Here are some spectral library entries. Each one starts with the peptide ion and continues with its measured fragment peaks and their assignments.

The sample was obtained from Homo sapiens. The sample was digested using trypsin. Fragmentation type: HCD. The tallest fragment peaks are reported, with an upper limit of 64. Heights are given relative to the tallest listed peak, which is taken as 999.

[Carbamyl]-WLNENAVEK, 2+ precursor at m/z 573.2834
115.05	94	?
116.07	99	?
120.08	166	?
129.10	66	y1-H2O+
130.07	113	?
132.08	61	?
136.08	75	?
143.12	78	?
147.11	133	y1+
158.06	100	?
159.09	625	W immonium
170.06	100	?
171.11	53	?
185.07	115	?
185.13	102	?
187.09	999	?
199.18	51	?
201.12	77	?
202.10	343	a1+
213.16	51	?
214.12	77	?
217.14	57	?
228.13	99	?
229.12	59	?
229.15	144	?
230.09	742	b1+
245.13	374	?
249.16	74	?
255.15	83	?
258.15	77	y2-H2O+
272.12	254	?
272.18	289	?
276.16	138	y2+
277.15	72	?
282.18	188	?
289.10	81	?
297.13	122	?
298.16	97	?
300.17	84	?
343.18	71	b2+
344.20	684	?
375.22	69	y3+
429.17	62	int(NENA)
429.29	53	?
448.23	77	?
457.28	74	?
534.75	56	?
543.27	175	?
560.30	116	y5+
647.31	124	?
656.36	74	?
689.35	161	y6+
726.35	67	?
745.31	69	?
762.34	438	?
785.39	111	?
786.37	81	y7-NH3+
803.39	769	y7+
814.36	69	?
875.43	150	?
896.43	55	?
899.45	57	y8-NH3+
913.46	87	?
916.47	600	y8+
Match confidence: almost certain, 99%